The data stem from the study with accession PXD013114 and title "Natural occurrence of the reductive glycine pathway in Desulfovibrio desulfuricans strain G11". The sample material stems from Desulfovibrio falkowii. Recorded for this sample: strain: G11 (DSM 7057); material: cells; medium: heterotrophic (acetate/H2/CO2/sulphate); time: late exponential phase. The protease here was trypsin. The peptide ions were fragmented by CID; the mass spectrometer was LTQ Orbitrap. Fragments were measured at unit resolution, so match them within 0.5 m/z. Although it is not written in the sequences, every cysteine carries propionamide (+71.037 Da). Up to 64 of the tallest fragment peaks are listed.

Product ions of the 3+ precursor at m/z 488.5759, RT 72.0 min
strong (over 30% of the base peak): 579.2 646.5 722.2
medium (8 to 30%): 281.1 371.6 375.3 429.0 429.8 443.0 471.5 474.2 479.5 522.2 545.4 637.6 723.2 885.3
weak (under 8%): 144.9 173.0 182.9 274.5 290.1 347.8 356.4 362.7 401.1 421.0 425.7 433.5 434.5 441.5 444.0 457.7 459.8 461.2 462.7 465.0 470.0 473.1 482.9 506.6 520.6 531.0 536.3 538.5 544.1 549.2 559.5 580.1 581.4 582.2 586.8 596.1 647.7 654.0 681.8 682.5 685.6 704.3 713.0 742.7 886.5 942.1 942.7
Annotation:
mz,ion
646.5,y10^2
722.2,b6
579.2,y5
375.3,y3
637.6,y10-H2O^2 or y10-NH3^2
471.5,b8^2
885.3,b7
443.0,b7^2
371.6,y6^2
522.2,y4
545.4,b9^2
723.2,b6 13C
173.0,b2
144.9,a2
681.8,y11^2
580.1,y5 13C
ID: TAEKEYYGFTVR, very high, 99%
Mods: none; Elemental formula: C67H98N16O21; Precursor mass error: -2.3 ppm; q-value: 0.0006; From protein: Basic amino acid ABC transporter substrate-binding protein (Defa_19480, A0ABQ0E9M1); Taxon: Desulfovibrio falkowii; Measured neutral mass: 1462.706 Da; Order not shown by the fragments: E3-Y6, T10-R12